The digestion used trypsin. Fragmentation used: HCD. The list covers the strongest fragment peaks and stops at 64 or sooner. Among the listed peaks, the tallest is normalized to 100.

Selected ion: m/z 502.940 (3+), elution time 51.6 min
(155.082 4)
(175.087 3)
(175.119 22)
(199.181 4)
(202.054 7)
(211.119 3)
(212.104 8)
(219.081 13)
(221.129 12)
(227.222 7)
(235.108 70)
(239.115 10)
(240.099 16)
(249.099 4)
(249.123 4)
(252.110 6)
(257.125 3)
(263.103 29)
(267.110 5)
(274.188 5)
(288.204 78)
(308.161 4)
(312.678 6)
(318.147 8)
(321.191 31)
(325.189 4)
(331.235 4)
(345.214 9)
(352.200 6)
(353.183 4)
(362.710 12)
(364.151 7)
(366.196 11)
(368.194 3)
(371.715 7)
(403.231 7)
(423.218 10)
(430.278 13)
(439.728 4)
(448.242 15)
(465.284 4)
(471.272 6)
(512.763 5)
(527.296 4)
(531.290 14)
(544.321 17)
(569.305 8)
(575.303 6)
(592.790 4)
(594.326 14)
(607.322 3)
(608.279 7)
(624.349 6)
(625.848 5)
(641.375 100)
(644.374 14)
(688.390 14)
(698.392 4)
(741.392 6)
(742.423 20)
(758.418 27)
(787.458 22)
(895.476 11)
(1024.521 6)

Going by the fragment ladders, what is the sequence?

Neutral precursor mass: 1505.798 Da, from m/z 502.940 at charge 3+.

y series | from C-terminus | start H2O + H+ (19.018):
y1 175.119: +156.101 = R
y2 288.204: +113.085 = L/I
y3 403.231: +115.027 = D
y4 531.290: +128.059 = Q
y5 644.374: +113.084 = L/I
y6 758.418: +114.044 = N
y7 895.476: +137.058 = H
y8 1024.521: +129.045 = E
MH+ exceeds the last y ion by 482.28, corresponding to an open gap

Partial sequence: <gap 482.28>EHNLQDLR. Any L could be I.

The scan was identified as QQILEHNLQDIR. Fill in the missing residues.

The gap of 482.28 is QQIL, calculated 482.285.
The whole peptide comes to 1505.795 Da, against 1505.798 measured.

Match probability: 99%
Fragment matches:
175.119	y1
288.204	y2
403.231	y3
531.290	y4
644.374	y5
758.418	y6
895.476	y7
448.242	y7(2+)
1024.521	y8
512.763	y8(2+)
569.305	y9(2+)
625.848	y10(2+)
257.125	b2
741.392	y6-NH3
439.728	y7-NH3(2+)
239.115	b2-H2O
240.099	b2-NH3
352.200	b3-H2O
353.183	b3-NH3
465.284	b4-H2O
594.326	b5-H2O
366.196	b6-H2O(2+)
423.218	b7-H2O(2+)
Probable second peptide in the scan: DFTPNGVVR/2 at m/z 502.76, with b2 263.103, y2 274.188, b3 364.151, y4 430.278, y5 544.321, y6 641.375, y7 742.423